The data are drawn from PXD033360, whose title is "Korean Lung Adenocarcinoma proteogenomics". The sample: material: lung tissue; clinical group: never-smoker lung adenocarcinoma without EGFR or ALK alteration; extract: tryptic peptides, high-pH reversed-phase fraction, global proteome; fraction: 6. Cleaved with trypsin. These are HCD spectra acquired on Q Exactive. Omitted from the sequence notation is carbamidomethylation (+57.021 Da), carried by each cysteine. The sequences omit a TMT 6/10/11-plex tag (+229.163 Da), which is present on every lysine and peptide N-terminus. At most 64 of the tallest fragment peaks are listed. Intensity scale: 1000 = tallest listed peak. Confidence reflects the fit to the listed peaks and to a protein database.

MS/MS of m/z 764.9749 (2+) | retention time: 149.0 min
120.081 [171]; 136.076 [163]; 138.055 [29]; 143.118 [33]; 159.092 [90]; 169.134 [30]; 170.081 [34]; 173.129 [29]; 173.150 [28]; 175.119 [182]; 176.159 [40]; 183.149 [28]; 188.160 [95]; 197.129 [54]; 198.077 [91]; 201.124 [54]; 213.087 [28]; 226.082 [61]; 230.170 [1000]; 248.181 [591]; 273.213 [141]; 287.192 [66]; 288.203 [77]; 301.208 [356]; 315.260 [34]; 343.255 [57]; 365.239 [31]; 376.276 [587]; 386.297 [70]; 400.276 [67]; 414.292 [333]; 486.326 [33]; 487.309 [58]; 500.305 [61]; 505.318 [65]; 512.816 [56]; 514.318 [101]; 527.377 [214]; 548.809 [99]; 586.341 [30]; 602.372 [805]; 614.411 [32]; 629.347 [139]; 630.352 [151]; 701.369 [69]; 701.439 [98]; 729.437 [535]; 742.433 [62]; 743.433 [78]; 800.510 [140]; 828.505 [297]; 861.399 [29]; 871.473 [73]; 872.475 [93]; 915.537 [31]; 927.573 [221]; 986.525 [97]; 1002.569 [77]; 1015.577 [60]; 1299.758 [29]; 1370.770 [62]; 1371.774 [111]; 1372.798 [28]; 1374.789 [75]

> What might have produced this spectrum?
ALLSDVVPEK (confidence 0.99)

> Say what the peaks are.
y1 at 376.276, y2 at 505.318, y3 at 602.372, y4 at 701.439, y5 at 800.510, y6 at 915.537, y7 at 1002.569, b1 at 301.208, b2 at 414.292, b3 at 527.377, b4 at 614.411, b5 at 729.437, b6 at 828.505, b7 at 927.573, y2-H2O at 487.309, a1 at 273.213, a2 at 386.297, VP-CO internal at 169.134, LS-CO internal at 173.129, VP internal at 197.129, LS internal at 201.124, cleaved tag at 230.170

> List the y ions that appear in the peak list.
y1, y2, y3, y4, y5, y6 and y7.

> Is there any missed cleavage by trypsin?
No.

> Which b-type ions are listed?
b1, b2, b3, b4, b5, b6 and b7.